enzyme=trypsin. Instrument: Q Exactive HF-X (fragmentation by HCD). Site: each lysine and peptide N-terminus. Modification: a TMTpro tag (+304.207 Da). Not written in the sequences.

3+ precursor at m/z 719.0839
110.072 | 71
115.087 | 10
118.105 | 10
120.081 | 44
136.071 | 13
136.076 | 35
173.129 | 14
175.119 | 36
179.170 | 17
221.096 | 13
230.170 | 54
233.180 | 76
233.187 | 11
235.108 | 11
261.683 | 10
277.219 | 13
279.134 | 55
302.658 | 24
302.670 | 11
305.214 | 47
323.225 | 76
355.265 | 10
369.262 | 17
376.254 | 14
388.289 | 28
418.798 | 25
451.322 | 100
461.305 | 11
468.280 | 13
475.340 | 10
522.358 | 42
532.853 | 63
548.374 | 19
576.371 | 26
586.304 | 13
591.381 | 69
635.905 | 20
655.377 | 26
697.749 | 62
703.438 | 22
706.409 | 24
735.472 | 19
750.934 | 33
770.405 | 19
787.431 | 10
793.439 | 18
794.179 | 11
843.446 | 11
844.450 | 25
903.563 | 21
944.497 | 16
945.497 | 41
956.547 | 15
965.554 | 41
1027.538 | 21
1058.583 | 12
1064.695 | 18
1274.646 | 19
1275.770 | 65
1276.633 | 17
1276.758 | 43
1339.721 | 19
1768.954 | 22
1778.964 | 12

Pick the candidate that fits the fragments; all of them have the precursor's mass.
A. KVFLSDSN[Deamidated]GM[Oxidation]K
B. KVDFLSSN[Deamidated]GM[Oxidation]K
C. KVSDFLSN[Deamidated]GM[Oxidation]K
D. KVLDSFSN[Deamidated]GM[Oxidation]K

KVLDSFSN[Deamidated]GM[Oxidation]K (D). Matched b and y ions stand at 6 for A, 6 for B, 6 for C and 10 for D.

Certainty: 0.99
Fragment annotation: imm(F) (120.081) | tag ion (305.214) | b1^2 (369.262) | b2^2 (418.798) | y1 (451.322) | b3^2 (475.340) | b4^2 (532.853) | b5^2 (576.371) | y3-64 (591.381) | y3 (655.377) | precursor-64^3 (697.749) | y4-64 (706.409) | b8^2 (750.934) | y4 (770.405) | y5-64 (793.439) | b10-17^2 (844.450) | y7-64 (1027.538) | b4 (1064.695)